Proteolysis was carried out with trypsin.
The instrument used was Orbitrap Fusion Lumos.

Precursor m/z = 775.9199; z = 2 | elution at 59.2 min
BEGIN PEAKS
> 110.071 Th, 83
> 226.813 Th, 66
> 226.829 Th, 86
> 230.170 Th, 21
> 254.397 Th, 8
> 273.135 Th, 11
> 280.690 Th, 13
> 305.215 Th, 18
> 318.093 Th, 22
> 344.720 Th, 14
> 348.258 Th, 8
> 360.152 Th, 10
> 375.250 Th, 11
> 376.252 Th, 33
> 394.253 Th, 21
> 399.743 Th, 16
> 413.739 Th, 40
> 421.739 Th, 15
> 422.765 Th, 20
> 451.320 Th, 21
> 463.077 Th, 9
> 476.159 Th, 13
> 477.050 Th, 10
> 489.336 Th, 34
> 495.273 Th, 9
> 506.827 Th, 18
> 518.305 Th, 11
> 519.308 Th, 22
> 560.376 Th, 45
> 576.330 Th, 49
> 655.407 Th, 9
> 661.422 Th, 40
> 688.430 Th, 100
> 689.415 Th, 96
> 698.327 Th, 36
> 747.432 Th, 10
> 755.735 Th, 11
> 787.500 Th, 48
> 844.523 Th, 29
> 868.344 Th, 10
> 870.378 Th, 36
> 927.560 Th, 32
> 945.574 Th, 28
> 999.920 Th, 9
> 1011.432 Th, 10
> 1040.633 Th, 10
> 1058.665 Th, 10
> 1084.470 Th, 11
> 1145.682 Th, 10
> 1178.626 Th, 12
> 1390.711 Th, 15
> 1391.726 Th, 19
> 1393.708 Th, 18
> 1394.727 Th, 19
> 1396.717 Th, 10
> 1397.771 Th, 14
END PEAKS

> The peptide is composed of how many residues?
Its length is 13 residues.

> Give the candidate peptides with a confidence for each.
{"(+304.21)-AIAQVGTISANSD": "99%"}

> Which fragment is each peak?
305.215 is whole tag, 318.093 is y3-NH3, 348.258 is a1, 360.152 is int. SANS, 376.252 is b1, 476.159 is y5-NH3, 489.336 is b2, 560.376 is b3, 688.430 is b4, 787.500 is b5, 844.523 is b6, 927.560 is b7-H2O, 945.574 is b7, 1040.633 is b8-H2O, 1058.665 is b8, 1145.682 is b9

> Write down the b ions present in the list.
b1, b2, b3, b4, b5, b6, b7, b8 and b9.

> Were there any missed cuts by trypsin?
Zero.